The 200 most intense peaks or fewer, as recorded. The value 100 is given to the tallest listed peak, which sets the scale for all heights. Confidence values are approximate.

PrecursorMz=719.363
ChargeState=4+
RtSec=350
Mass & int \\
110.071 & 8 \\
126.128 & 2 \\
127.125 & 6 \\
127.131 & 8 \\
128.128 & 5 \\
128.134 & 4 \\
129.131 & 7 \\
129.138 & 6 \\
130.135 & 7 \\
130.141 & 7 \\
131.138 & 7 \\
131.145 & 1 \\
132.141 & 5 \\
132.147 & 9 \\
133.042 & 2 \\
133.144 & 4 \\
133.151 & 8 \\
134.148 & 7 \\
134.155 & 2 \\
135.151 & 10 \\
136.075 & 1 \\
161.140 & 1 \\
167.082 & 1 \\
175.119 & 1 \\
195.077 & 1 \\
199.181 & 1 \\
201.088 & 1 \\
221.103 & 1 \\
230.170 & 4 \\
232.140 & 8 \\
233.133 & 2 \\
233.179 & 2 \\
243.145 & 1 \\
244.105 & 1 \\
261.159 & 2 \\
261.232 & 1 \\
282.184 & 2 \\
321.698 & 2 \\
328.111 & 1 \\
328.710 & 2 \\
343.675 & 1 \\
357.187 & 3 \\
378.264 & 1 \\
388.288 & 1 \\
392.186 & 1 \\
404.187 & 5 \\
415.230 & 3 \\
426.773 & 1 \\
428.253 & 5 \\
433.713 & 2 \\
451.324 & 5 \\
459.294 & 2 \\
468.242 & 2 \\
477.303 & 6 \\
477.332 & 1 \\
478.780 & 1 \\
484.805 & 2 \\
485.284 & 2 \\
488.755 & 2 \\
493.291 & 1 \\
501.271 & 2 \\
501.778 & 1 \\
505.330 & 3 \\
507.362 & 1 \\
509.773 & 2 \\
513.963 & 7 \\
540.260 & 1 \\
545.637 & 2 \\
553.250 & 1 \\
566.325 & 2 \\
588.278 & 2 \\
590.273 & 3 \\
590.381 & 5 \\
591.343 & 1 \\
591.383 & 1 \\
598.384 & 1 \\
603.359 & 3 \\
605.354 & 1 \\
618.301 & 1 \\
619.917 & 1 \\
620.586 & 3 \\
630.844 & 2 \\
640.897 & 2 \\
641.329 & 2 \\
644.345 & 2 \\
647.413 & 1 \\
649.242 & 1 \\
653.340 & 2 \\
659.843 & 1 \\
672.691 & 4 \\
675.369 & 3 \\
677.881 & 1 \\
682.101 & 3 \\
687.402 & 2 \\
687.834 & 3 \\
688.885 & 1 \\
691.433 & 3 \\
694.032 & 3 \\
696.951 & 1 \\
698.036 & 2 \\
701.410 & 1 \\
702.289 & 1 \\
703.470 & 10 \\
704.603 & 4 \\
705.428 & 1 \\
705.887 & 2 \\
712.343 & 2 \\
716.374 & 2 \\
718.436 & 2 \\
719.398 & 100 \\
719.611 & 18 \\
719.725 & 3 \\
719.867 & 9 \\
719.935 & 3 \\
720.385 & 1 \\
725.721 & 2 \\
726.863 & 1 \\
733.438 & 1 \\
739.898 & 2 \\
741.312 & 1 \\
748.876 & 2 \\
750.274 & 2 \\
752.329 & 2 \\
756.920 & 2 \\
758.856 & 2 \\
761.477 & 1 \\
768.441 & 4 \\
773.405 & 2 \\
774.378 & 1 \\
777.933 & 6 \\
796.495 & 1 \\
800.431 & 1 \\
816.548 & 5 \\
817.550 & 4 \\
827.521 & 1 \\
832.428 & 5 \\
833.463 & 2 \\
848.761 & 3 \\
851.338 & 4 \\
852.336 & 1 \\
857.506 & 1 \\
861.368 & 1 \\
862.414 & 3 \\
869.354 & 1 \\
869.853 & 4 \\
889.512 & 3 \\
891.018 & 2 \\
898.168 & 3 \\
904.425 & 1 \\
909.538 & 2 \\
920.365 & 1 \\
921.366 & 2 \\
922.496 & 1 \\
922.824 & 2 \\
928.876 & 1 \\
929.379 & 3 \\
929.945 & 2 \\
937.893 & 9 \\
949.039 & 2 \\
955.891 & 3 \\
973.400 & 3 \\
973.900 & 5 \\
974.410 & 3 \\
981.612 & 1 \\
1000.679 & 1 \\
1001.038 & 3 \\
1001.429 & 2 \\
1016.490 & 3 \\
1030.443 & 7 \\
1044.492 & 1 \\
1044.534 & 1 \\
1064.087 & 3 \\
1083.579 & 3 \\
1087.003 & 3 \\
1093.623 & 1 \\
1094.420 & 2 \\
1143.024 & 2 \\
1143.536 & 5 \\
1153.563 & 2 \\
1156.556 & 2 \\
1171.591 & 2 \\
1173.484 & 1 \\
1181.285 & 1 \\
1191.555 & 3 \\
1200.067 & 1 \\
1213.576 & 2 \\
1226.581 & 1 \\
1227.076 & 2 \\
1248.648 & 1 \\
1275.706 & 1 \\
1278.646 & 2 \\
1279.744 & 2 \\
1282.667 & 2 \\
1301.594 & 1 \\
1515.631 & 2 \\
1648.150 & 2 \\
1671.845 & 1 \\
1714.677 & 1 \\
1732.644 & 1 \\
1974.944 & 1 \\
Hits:
- (+304.21)-TAILLLAHGSRDEVNETC(+57.02)GEGDGR | 0.99
Elemental formula: C112[13C]7H197N35[15N]2O43S | Monoisotopic mass: 2873.4262 Da | Matched intensity: 34% | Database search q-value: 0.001 | Species: Homo sapiens | Order taken from the database: T1-A2, G9-V14, N15-E16, C18-G19, G21-D22
Identified fragments:
175.119	y1
232.140	y2
404.187	y4
750.274	y7
851.338	y8
1094.420	y10
869.354	y16^2
937.893	y17^2
973.400	y18^2
1143.024	y21^2
477.303	b2
590.381	b3
703.470	b4
816.548	b5
1000.679	b7
891.018	b14^2
675.369	b16^3
1171.591	b19^2
928.876	y17-H2O^2
929.379	y17-NH3^2
1226.581	y23-NH3^2
459.294	b2-H2O
768.441	b12-NH3^2
378.264	a1
110.071	imm(H)
133.042	imm(C(cam))
126.128	reporter ion
127.125	reporter ion
127.131	reporter ion
128.128	reporter ion
128.134	reporter ion
129.131	reporter ion
129.138	reporter ion
130.135	reporter ion
130.141	reporter ion
131.138	reporter ion
131.145	reporter ion
132.141	reporter ion
132.147	reporter ion
133.144	reporter ion
133.151	reporter ion
134.148	reporter ion
134.155	reporter ion
135.151	reporter ion
591.383	b3 isotope
817.550	b5 isotope
852.336	y8 isotope
973.900	y18^2 isotope
974.410	y18^2 2nd isotope
1227.076	y23-NH3^2 isotope

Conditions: Sample organism: Homo sapiens. Conditions of this sample: run type: fraction series; material: spinal cord tissue; extract: high-pH reversed-phase peptide fraction; fraction: 86. Enzyme used for proteolysis: trypsin. The instrument in this experiment was Orbitrap Astral; ions were fragmented by HCD.